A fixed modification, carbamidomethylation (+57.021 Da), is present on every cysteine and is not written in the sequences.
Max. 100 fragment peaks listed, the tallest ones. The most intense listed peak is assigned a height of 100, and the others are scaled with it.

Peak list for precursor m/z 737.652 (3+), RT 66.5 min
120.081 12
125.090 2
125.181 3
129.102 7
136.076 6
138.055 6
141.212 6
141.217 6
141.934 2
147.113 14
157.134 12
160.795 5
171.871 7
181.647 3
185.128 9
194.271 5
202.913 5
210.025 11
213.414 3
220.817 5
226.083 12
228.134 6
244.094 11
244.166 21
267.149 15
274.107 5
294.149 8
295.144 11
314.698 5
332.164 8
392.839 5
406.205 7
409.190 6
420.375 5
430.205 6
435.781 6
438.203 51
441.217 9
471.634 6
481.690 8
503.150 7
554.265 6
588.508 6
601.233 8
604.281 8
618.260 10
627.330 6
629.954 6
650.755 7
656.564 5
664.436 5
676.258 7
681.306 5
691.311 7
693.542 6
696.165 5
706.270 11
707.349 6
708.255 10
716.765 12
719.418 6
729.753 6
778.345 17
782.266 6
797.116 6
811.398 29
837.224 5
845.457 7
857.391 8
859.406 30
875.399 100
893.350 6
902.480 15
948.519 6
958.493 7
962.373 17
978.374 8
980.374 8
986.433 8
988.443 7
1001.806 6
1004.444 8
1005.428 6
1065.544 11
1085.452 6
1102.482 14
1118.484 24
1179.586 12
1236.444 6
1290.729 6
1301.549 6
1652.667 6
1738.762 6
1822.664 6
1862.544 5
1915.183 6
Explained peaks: 147.113 -> y1; 294.149 -> y2; 441.217 -> y3; 604.281 -> y4; 691.311 -> y5; 778.345 -> y6; 875.399 -> y7; 438.203 -> y7++; 1004.444 -> y8; 1118.484 -> y9; 185.128 -> b2; 332.164 -> b3; 618.260 -> b6; 893.350 -> b9; 980.374 -> b10; 129.102 -> y1-H2O; 811.398 -> y7-CH4SO; 857.391 -> y7-H2O; 406.205 -> y7-CH4SO++; 986.433 -> y8-H2O; 601.233 -> b6-NH3; 962.373 -> b10-H2O; 157.134 -> a2; 120.081 -> imm. F; 136.076 -> imm. Y
Best candidate: LAM[Oxidation]DNGMSGSLNEPSSYFM[Oxidation]K 99%
Mods: oxidation on M3 and oxidation on M19
Calculated mass: 2209.9330 Da
Matched intensity: 43%
Bond coverage: 14 of 19
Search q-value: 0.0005
Source protein: Myo-inositol-1-phosphate synthase family protein (cbdbA943, A0A916NZD4)
Observed mass: 2209.934 Da
Order not shown by the fragments: L1-A2, D4-G6, M7-G9

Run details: Organism: Dehalococcoides mccartyi CBDB1. The sample: strain: CBDB1; material: cells; medium: carbonate-buffered synthetic medium with acetate, hydrogen and 1,2,3-trichlorobenzene. Proteolysis: trypsin.